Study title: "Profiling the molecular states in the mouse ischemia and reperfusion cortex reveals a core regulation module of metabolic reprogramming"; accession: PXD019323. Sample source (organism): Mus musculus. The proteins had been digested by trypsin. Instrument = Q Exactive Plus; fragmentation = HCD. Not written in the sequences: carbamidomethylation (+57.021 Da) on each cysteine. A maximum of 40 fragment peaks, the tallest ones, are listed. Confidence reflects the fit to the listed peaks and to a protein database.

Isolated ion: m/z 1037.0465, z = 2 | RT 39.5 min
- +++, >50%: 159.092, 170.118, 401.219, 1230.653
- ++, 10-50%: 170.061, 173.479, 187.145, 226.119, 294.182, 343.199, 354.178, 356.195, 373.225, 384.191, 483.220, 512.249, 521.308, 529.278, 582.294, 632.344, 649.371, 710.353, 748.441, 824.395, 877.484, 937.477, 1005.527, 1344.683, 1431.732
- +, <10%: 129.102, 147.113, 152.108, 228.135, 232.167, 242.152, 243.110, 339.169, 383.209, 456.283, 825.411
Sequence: WK(+86.04)QLSNPQQEVQNIFK
How sure: 90%
Molecular formula: C94H145N25O28
Theoretical neutral mass: 2072.0691 Da
Matched intensity: 80%
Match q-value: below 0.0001
Protein match: AP-2 complex subunit alpha-2 (Ap2a2, P17427)
Taxon: Mus musculus
Precursor neutral mass: 2072.078 Da
Residues the ladder does not order: W1-K2, P7-Q8, N13-I14
Matched peaks: 147.113: y1+, 294.182: y2+, 521.308: y4+, 649.371: y5+, 748.441: y6+, 877.484: y7+, 1005.527: y8+, 1230.653: y10+, 1344.683: y11+, 1431.732: y12+, 401.219: b2+, 529.278: b3+, 129.102: y1-H2O+, 632.344: y5-NH3+, 383.209: b2-H2O+, 384.191: b2-NH3+, 512.249: b3-NH3+, 373.225: a2+, 226.119: PQ internal, 228.135: VQ internal, 242.152: QL internal, 243.110: QN internal, 343.199: K(+86.04)Q internal, 354.178: PQQ internal, 356.195: QNI internal, 456.283: K(+86.04)QL internal, 483.220: PQQE internal, 582.294: PQQEV internal, 710.353: PQQEVQ internal, 159.092: immonium W